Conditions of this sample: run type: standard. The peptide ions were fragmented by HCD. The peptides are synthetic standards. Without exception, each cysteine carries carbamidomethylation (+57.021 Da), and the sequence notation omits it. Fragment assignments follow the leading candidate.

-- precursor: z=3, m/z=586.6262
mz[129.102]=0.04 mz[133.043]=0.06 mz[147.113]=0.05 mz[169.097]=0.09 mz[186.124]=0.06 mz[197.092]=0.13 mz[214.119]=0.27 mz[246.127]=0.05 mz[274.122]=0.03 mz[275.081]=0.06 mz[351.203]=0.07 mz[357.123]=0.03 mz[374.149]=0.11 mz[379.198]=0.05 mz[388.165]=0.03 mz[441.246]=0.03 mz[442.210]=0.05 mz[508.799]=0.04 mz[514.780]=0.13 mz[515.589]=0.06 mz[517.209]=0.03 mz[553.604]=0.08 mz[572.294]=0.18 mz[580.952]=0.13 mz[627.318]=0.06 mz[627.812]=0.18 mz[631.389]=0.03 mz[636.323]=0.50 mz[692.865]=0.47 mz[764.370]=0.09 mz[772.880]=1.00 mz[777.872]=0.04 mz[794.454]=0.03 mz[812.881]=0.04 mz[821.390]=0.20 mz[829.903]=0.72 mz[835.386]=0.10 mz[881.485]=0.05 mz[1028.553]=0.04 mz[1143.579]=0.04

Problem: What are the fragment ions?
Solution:
  129.10 y1-H2O
  133.04 Imm-C(cam)
  147.11 y1
  186.12 a2
  197.09 b2-NH3
  214.12 b2
  246.13 CL-CO internal
  274.12 CL internal
  275.08 NC internal
  357.12 b3-NH3
  374.15 b3
  388.17 NCL internal
  441.25 y7²⁺
  514.78 y8²⁺
  515.59 y12³⁺
  517.21 CLQD internal
  553.60 y13³⁺
  572.29 y9²⁺
  580.95 parent-NH3³⁺
  627.32 y10-H2O²⁺
  627.81 y10-NH3²⁺
  631.39 y5
  636.32 y10²⁺
  692.87 y11²⁺
  764.37 y12-NH3²⁺
  772.88 y12²⁺
  794.45 y6
  821.39 y13-NH3²⁺
  829.90 y13²⁺
  881.49 y7
  1028.55 y8
  1143.58 y9

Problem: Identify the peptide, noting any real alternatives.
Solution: VNCLQDFSYQRSLK
ID confidence: 99%